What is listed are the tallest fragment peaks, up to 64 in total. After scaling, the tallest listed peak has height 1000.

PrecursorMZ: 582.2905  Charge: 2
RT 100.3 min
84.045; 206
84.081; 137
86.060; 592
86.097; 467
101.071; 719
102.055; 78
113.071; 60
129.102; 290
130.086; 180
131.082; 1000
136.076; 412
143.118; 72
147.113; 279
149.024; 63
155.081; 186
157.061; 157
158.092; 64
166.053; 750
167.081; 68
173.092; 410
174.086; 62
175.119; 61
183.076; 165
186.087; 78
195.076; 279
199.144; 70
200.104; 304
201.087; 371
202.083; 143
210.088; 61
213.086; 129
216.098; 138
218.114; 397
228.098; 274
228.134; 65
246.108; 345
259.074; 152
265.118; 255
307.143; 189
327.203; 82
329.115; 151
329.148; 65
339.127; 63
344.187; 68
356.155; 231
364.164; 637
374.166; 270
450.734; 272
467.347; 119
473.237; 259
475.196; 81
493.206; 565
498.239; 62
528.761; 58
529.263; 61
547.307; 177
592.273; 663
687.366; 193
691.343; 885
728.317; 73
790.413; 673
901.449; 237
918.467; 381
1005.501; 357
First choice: [+57.0215]-TSQVVVEGC[+57.0215]K 80%; else something unlisted 20%
Observed mass: 1162.566 Da
Explained peaks:
mz,ion
84.045,imm(E-H2O)
84.081,imm(K-NH3)
101.071,imm(Q)
102.055,imm(E)
129.102,y1-H2O+
130.086,y1-NH3+
131.082,a1+
147.113,y1+
199.144,int. VV
216.098,int. SQ
218.114,a2+
228.098,b2-H2O+
228.134,int. QV
246.108,b2+
307.143,y2+
327.203,int. QVV
356.155,b3-H2O+
364.164,y3+
374.166,b3+
450.734,y8-H2O++
473.237,b4+
475.196,y4-H2O+
493.206,y4+
592.273,y5+
691.343,y6+
790.413,y7+
901.449,y8-NH3+
918.467,y8+
1005.501,y9+

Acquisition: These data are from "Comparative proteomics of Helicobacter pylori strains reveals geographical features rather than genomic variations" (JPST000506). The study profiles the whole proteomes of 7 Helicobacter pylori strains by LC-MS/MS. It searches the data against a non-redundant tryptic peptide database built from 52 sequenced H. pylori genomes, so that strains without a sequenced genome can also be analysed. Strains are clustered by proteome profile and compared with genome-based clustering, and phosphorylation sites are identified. Sample details: organism: Helicobacter pylori. Protein cleavage by trypsin.